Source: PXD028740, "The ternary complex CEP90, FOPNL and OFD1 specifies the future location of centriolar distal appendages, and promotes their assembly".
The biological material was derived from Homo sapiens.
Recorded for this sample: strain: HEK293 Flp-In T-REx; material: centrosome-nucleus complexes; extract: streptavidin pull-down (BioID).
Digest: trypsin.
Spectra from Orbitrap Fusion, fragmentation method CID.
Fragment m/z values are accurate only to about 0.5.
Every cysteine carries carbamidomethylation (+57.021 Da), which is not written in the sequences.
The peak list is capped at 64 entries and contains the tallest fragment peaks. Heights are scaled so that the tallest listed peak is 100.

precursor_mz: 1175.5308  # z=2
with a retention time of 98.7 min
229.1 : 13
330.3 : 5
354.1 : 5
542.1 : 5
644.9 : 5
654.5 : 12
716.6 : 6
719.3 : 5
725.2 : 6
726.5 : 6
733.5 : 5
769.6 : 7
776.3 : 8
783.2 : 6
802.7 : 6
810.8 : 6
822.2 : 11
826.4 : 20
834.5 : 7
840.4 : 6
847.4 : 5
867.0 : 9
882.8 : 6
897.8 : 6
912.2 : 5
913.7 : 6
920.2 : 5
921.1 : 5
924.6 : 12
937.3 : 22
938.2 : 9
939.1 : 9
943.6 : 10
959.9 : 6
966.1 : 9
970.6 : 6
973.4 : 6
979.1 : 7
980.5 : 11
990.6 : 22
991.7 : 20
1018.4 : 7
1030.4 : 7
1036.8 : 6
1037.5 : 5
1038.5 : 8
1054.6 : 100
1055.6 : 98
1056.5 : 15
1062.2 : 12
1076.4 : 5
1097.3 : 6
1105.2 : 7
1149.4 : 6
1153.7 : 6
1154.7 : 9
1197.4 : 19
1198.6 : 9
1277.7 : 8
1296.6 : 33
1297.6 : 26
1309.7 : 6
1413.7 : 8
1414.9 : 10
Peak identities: 229.1 [y2] | 330.3 [y3] | 654.5 [y7] | 1054.6 [y10] | 1153.7 [y11] | 1413.7 [y13] | 822.2 [b7] | 937.3 [b8] | 1197.4 [b10] | 1296.6 [b11] | 1037.5 [y10-17] | 938.2 [b8 isotope] | 1297.6 [b11 isotope]
Sequence: AFDEDEDDPYVPM(ox)RPGVATPL - moderate, 80%; or AFDEDEDDPYVPMRP(ox)GVATPL - very weak, 10%
From protein: Insulin receptor substrate 4 (IRS4, O14654); Protein positions: 691-711; Species: Homo sapiens